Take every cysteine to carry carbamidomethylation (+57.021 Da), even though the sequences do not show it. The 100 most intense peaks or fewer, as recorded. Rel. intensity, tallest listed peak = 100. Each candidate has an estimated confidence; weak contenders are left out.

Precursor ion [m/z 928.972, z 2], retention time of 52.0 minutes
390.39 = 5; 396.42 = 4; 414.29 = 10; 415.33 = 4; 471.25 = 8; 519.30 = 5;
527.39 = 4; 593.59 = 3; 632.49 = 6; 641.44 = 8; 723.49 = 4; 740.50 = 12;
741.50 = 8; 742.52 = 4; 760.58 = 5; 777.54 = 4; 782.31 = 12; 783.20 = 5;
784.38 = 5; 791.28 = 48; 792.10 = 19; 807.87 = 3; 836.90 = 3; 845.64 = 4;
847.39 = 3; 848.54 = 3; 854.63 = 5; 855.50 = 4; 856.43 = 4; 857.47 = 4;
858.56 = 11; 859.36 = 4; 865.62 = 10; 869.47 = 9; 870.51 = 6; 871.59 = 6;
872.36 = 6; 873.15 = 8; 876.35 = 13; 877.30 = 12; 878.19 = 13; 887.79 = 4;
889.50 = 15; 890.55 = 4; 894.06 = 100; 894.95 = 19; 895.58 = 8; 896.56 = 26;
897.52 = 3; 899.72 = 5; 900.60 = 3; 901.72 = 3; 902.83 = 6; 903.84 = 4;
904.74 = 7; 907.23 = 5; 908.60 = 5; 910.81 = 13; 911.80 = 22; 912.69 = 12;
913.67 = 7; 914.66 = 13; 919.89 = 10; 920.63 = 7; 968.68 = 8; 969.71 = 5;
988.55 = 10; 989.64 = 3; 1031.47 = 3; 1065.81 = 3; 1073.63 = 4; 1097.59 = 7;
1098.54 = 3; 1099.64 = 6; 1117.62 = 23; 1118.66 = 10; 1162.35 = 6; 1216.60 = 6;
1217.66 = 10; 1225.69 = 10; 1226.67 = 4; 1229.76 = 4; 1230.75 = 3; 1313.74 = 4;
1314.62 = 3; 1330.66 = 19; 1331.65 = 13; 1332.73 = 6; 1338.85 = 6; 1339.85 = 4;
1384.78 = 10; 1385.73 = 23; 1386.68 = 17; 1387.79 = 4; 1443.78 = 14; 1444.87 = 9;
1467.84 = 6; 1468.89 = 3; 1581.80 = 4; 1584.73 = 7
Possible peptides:
  IYHLNVEVEQIENEK (0.99)
Modified residues: none; Explained intensity: 37%; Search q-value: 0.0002; Residues whose order the peaks leave open: I1-Y2, E14-K15
Matched peaks: y3 (390.39) | b3 (414.29) | y4 (519.30) | b4 (527.39) | y5 (632.49) | b5 (641.44) | b6-NH3 (723.49) | b6 (740.50) | y6 (760.58) | y13²⁺ (791.28) | b7 (869.47) | b7 isotope (870.51) | y7 (889.50) | y7 isotope (890.55) | precursor-H2O²⁺ (919.89) | b8 (968.68) | b8 isotope (969.71) | y8 (988.55) | y8 isotope (989.64) | b9 (1097.59) | b9 isotope (1098.54) | y9-H2O (1099.64) | y9 (1117.62) | y9 isotope (1118.66) | y10 (1216.60) | b10 (1225.69) | b10 isotope (1226.67) | y11-NH3 (1313.74) | y11-NH3 isotope (1314.62) | y11 (1330.66) | y11 isotope (1331.65) | b11 (1338.85) | b11 isotope (1339.85) | y12 (1443.78) | y12 isotope (1444.87) | b12 (1467.84) | b12 isotope (1468.89) | b13 (1581.80)

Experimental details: The biological source of the sample is Mus musculus. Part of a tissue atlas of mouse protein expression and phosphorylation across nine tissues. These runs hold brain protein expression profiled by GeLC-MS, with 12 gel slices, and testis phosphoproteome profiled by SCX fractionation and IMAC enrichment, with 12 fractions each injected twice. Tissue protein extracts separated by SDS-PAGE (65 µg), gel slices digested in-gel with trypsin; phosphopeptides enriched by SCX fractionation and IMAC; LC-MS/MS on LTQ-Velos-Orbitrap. Recorded for this sample: run type: fraction series; material: brain; extract: whole proteome, in-gel tryptic digest; fraction: 6. Peptides were generated by digestion with trypsin. Peptides were fragmented with CID. MS2 resolution: low (0.5 m/z tolerance).